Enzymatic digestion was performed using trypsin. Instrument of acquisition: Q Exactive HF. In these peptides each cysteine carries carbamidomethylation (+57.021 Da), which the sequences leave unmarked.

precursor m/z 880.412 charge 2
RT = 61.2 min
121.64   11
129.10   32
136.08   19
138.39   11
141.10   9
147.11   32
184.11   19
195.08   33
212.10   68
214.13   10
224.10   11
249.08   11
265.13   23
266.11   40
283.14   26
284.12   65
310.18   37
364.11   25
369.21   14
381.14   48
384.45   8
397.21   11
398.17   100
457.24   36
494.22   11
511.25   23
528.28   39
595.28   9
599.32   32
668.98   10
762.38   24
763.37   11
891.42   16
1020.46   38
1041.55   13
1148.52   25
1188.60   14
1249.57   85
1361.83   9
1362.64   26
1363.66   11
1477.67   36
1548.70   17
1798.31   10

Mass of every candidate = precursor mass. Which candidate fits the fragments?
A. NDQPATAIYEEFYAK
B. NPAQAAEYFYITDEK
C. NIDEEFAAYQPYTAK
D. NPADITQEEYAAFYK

D fits best. Matched fragment ions of the b and y series: 2 for A, 5 for B, 1 for C and 17 for D.

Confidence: confident, 99%
Fragment annotation: 147.11 (y1), 310.18 (y2), 457.24 (y3), 528.28 (y4), 599.32 (y5), 762.38 (y6), 891.42 (y7), 1020.46 (y8), 1148.52 (y9), 1249.57 (y10), 1362.64 (y11), 1477.67 (y12), 1548.70 (y13), 212.10 (b2), 283.14 (b3), 398.17 (b4), 511.25 (b5), 129.10 (y1-H2O), 195.08 (b2-NH3), 265.13 (b3-H2O), 266.11 (b3-NH3), 381.14 (b4-NH3), 494.22 (b5-NH3), 595.28 (b6-NH3), 184.11 (a2), 284.12 (int(PAD)), 397.21 (int(PADI)), 136.08 (imm Y)